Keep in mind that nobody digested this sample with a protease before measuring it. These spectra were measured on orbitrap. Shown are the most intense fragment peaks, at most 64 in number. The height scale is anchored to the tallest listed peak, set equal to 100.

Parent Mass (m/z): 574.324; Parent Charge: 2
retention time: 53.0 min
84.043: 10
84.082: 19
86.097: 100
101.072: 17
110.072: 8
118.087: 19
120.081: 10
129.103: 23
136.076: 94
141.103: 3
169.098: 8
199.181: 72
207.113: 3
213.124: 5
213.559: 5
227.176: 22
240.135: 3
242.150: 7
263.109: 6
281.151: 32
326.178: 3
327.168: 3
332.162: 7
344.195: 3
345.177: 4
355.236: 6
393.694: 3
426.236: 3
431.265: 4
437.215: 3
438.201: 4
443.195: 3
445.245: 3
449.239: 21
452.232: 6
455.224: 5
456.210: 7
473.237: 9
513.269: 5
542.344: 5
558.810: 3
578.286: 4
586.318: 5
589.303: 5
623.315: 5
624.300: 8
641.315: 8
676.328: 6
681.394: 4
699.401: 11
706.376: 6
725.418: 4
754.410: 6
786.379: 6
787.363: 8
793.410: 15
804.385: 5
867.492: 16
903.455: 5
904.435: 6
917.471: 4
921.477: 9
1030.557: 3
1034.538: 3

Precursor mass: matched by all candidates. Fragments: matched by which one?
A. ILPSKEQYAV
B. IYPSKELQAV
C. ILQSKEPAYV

It is C, ILQSKEPAYV. In terms of matched b and y ions, the counts are 5 for A, 3 for B and 13 for C.

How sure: 0.99
Fragment ions: imm. L/I (86.097), imm. Y (136.076), a2 (199.181), y2 (281.151), b2 (227.176), y4 (449.239), imm. K-NH3 (84.082), y1 (118.087), imm. Q (101.072), b8 (867.492), y7 (793.410), b6 (699.401), imm. E-H2O (84.043), y8 (921.477), int QSKE (473.237), int PA (169.098), int PAY (332.162), int LQ (242.150), y8-NH3 (904.435), b3 (355.236), y6 (706.376), y8-H2O(2+) (452.232), y8-H2O (903.455), b6-H2O (681.394), y5 (578.286), y6-NH3(2+) (345.177), int QSK (344.195), b9 (1030.557), int KEPA (426.236), int PA-CO (141.103), y9 (1034.538)